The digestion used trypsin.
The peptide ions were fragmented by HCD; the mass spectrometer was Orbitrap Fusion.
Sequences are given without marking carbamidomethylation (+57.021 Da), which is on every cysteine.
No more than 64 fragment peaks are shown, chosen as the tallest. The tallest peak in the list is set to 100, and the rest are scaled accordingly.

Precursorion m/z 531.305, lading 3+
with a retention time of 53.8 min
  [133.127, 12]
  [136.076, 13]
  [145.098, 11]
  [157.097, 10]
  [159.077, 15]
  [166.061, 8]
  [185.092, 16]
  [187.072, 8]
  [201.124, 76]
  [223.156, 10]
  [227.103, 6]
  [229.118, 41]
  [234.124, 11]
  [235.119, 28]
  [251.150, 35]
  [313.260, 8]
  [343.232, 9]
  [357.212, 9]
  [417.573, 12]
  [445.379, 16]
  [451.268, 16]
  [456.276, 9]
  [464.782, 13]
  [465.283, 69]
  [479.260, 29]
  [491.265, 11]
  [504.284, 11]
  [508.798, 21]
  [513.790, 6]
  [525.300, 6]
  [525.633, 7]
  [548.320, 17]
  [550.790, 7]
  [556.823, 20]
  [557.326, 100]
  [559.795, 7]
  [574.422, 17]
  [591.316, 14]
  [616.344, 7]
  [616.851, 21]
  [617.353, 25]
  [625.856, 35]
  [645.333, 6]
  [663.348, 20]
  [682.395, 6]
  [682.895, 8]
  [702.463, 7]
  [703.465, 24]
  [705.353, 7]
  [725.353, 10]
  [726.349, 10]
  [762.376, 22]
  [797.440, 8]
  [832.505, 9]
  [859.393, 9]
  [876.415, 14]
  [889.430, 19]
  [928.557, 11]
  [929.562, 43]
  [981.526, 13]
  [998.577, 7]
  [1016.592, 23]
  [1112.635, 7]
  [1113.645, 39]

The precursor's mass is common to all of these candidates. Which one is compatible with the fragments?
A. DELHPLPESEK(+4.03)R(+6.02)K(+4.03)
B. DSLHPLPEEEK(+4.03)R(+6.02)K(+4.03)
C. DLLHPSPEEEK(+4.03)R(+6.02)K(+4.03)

Choose C, DLLHPSPEEEK(+4.03)R(+6.02)K(+4.03).

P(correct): 0.99
Interpreted peaks: {"133.127": "y1-H2O+", "157.097": "internal PS-CO", "185.092": "internal PS", "201.124": "a2+", "223.156": "internal LH-CO", "227.103": "internal PE", "229.118": "b2+", "235.119": "internal HP", "251.150": "internal LH", "313.260": "y2+", "343.232": "y5-H2O++", "417.573": "y10+++", "445.379": "y3+", "451.268": "a4+", "456.276": "y7-H2O++", "465.283": "y7++", "479.260": "b4+", "508.798": "y8++", "525.300": "precursor-H2O+++", "525.633": "precursor-NH3+++", "548.320": "y9-H2O++", "557.326": "y9++", "574.422": "y4+", "616.851": "y10-H2O++", "617.353": "y10-H2O++ M+1", "625.856": "y10++", "645.333": "b6-H2O+", "663.348": "b6+", "682.395": "y11++", "682.895": "y11++ M+1", "703.465": "y5+", "832.505": "y6+", "929.562": "y7+", "998.577": "y8-H2O+", "1016.592": "y8+", "1113.645": "y9+"}